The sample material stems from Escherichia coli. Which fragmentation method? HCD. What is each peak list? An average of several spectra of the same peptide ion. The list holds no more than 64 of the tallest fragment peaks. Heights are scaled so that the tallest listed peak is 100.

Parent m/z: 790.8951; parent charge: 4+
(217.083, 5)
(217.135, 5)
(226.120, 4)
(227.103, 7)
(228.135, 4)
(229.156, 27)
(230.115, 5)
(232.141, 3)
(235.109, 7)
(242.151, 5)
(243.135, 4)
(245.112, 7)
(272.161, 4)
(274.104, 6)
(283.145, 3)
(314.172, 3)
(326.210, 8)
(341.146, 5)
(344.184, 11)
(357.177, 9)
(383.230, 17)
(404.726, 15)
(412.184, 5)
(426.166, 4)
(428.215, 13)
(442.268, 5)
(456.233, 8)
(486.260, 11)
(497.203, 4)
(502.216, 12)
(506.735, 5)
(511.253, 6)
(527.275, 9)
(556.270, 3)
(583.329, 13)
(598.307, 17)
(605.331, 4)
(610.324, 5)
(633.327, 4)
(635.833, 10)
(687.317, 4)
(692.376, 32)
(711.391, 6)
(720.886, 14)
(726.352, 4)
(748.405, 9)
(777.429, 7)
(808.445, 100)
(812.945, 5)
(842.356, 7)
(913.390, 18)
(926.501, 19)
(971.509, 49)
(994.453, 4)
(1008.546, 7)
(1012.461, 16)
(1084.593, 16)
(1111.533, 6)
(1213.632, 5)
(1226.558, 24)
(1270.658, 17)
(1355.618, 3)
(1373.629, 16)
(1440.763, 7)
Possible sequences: {"TDGLDPDQAVVDFYALGLGEIYPIAASHGR": "very high, 99%"}
Molecular formula: C142H214N36O46 | Cleavages seen: 23 of 29 | Order taken from the database: T1-D2, L4-D5, P6-Q8, S27-H28, G29-R30
Assignments:
217.083  b2
228.135  int(GLG)
230.115  int(AAS)
232.141  y2
235.109  int(YA)
242.151  int(ALG)
243.135  int(EI)
274.104  b3
314.172  int(VVD)
341.146  int(PDQ)
357.177  int(GLGE)
404.726  y8(2+)
412.184  int(PDQA)
426.166  int(DFY)
456.233  y4
486.260  y9(2+)
497.203  int(DFYA)
502.216  b5
511.253  int(PDQAV)
527.275  y5
598.307  y6
610.324  int(PDQAVV)
635.833  y12(2+)
692.376  y13(2+)
711.391  y7
720.886  y14(2+)
777.429  y15(2+)
808.445  y8
812.945  y16(2+)
842.356  b8
913.390  b9
971.509  y9
994.453  b10-18
1012.461  b10
1084.593  y10
1111.533  b11
1213.632  y11
1226.558  b12
1270.658  y12
1355.618  b13-18
1373.629  b13
1440.763  y14